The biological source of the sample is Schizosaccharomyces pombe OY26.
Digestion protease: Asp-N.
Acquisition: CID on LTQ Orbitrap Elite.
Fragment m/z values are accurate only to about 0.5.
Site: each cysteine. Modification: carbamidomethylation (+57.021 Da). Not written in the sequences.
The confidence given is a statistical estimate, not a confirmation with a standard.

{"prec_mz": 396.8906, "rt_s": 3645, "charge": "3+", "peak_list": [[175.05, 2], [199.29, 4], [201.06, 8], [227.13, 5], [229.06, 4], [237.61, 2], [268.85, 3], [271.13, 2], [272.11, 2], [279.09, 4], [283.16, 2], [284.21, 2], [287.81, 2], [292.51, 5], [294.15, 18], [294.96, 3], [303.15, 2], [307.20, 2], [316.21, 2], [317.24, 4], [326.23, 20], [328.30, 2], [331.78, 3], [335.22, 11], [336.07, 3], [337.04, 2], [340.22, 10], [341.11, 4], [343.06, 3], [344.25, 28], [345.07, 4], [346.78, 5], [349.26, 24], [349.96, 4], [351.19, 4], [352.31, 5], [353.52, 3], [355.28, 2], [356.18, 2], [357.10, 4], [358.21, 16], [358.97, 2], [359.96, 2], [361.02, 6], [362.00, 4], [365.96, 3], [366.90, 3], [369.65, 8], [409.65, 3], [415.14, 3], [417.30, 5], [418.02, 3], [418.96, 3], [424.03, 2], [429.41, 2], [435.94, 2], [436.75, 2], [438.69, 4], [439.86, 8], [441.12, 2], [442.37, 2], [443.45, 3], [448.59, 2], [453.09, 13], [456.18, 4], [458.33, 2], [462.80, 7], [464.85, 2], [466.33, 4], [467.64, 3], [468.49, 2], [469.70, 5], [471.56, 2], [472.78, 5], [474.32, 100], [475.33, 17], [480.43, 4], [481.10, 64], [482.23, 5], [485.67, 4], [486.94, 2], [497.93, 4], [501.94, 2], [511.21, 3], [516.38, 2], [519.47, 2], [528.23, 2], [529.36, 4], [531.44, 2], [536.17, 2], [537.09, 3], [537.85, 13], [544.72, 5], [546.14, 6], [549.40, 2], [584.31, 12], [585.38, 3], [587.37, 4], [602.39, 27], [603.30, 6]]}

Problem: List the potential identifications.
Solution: DLKGSTLGREL, probability 99%

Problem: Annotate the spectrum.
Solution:
474.32: y4
587.37: y5
294.15: y5++
481.10: y9++
602.39: b6
358.21: b7++
340.22: b3-NH3
584.31: b6-H2O
349.26: b7-H2O++
201.06: a2
475.33: y4 13C
585.38: b6-H2O 13C
603.30: b6 13C

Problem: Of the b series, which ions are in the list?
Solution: b6 and b7.